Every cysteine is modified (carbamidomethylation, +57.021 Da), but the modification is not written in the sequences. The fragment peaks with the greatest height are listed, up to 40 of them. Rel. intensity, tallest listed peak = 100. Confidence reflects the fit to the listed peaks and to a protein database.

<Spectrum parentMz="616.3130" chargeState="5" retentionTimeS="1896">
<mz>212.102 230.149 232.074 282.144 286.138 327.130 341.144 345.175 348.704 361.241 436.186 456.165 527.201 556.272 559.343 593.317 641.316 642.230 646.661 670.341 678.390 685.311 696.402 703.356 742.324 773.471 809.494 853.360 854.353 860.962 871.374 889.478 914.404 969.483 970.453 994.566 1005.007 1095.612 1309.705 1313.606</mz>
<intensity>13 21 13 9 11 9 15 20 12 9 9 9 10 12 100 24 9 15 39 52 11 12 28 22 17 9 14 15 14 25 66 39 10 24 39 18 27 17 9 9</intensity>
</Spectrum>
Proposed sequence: TKDPNEGEVVACGPGEKDVTGQLHPTTLK
ID confidence: near certain, 99%
Precursor mass error: +4.9 ppm | Share of listed intensity explained: 88% | Protein match: Uncharacterized protein (PTTT1_LOCUS29696, A0A8J9S7N3) | Neutral mass: 3076.529 Da | Residues whose order the peaks leave open: T1-K2, P4-N5, G7-E8, P14-K17, D18-V19, G21-Q22, P25-T26, T27-K29
Peak identities:
PN internal 212.10
b2 230.15
AC internal 232.07
GEV internal 286.14
DPN internal 327.13
PNE internal 341.14
b3 345.18
y6(2+) 348.70
y3 361.24
b8(2+) 436.19
b5 556.27
y5 559.34
y17(3+) 593.32
y18(3+) 646.66
y19(3+) 670.34
y6-18 678.39
b6 685.31
y6 696.40
y20(3+) 703.36
y7 809.49
b8-18 853.36
b8-17 854.35
y16(2+) 860.96
b8 871.37
y17(2+) 889.48
y18(2+) 969.48
b9 970.45
y9 994.57
y19(2+) 1005.01
y10 1095.61
y12 1309.71

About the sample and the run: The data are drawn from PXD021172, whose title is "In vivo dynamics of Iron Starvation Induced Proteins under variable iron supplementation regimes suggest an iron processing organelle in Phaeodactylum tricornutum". The biological material was derived from Phaeodactylum tricornutum. Experimental condition: material: cells. The protease here was trypsin. Data acquired on Q Exactive Plus.